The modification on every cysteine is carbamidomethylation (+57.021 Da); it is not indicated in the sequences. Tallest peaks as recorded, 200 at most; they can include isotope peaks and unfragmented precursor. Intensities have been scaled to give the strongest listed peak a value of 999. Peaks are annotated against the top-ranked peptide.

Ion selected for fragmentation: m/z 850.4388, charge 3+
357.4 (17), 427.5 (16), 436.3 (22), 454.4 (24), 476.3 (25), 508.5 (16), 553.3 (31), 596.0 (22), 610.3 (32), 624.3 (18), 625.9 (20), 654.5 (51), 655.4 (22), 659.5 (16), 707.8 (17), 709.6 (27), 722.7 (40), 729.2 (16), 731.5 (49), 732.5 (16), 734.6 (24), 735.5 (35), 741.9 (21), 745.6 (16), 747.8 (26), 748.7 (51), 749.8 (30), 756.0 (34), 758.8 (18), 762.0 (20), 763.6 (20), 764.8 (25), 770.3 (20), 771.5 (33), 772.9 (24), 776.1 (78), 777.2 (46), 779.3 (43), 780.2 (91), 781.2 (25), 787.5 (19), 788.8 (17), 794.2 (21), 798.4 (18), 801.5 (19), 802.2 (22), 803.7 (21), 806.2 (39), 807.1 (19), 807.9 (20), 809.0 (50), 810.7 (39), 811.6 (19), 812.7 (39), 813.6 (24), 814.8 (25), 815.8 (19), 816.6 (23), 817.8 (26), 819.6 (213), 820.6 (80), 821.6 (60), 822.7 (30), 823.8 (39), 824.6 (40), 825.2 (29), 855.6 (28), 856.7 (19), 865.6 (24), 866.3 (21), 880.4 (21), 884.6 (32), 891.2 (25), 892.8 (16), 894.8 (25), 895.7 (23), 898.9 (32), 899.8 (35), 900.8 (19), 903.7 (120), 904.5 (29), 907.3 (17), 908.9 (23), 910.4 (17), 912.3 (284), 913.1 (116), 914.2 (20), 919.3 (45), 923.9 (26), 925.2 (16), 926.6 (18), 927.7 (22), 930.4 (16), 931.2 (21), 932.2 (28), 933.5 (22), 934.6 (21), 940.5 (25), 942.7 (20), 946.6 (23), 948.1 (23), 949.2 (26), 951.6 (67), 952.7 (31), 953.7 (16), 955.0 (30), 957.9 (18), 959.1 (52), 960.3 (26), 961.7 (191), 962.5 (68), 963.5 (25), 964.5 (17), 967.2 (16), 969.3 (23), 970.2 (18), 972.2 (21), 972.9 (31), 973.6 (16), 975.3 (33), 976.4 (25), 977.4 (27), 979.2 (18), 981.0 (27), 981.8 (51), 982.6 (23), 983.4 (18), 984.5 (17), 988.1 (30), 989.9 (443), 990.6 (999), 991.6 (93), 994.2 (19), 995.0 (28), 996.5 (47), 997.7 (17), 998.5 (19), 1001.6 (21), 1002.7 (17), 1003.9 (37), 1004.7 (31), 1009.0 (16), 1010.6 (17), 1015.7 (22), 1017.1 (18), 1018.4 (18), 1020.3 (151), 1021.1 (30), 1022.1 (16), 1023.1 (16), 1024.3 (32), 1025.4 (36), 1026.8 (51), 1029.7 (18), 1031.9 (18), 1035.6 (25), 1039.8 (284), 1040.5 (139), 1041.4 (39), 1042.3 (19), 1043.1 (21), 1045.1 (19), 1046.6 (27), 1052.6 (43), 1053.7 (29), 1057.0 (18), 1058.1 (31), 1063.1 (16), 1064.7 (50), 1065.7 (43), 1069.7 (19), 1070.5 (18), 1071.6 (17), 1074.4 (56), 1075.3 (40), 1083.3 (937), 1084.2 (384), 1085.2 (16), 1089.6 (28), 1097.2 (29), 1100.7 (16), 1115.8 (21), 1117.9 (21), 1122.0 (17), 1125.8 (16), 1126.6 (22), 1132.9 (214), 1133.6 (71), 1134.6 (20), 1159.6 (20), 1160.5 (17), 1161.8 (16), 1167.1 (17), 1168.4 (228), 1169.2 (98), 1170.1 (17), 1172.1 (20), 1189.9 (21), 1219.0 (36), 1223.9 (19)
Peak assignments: y14^2 or b17-18^2 819.6; y16^2 or b10 912.3; y17^2 961.7; y18^2 989.9; y19^2 1039.8; y20^2 1083.3; y21^2 1132.9; y22^2 1168.4
Candidates:
#1 LTAVSVGVQGSGWGWLGYNKEQGR (confidence 0.99)
Elemental formula: C114H173N33O34 | Calculated monoisotopic mass: 2548.2823 Da | Mass error: +4.8 ppm | Explained intensity: 28% | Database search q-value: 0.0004

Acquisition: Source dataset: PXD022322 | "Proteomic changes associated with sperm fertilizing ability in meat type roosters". The specimen is from Gallus gallus. Experimental condition: material: spermatozoa. Cleaved with trypsin. Instrument: LTQ Orbitrap Velos. The fragment scans are low resolution (about ±0.5 m/z).